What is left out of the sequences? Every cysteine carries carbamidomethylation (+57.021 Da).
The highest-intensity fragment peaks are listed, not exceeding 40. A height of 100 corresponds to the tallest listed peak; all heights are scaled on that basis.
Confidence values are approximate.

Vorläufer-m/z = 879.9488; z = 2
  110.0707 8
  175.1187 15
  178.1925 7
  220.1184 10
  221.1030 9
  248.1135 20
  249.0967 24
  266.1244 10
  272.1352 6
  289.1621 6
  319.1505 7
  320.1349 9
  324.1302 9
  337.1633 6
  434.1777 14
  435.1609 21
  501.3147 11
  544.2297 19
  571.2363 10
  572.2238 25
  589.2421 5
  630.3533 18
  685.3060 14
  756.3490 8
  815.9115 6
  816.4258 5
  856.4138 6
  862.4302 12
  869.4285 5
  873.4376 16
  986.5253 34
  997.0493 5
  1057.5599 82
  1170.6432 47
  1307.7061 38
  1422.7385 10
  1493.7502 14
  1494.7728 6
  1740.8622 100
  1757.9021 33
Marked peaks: {"110.0707": "imm H", "175.1187": "y1", "248.1135": "b2-18", "249.0967": "b2-17", "266.1244": "b2", "272.1352": "y2-17", "289.1621": "y2", "319.1505": "b3-18", "320.1349": "b3-17", "324.1302": "int(HAD)", "337.1633": "b3", "434.1777": "b4-18", "435.1609": "b4-17", "501.3147": "y4", "571.2363": "b5-18", "572.2238": "b5-17", "589.2421": "b5", "630.3533": "y5", "685.3060": "b6-17", "756.3490": "b7-17", "815.9115": "y14^2", "856.4138": "y7-17", "869.4285": "b8-17", "873.4376": "y7", "986.5253": "y8", "1057.5599": "y9", "1170.6432": "y10", "1307.7061": "y11", "1422.7385": "y12", "1493.7502": "y13"}
Call: QHADHLALNEEIVNR
Confidence: very strong, 99%
Modifications: none
Molecular formula: C74H119N25O25
Precursor error: +1.2 ppm
Neutral mass: 1757.883 Da

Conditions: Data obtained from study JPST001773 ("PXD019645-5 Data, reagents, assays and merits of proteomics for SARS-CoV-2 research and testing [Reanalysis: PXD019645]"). Proteins were cut into peptides with trypsin. Spectra from Orbitrap Fusion Lumos.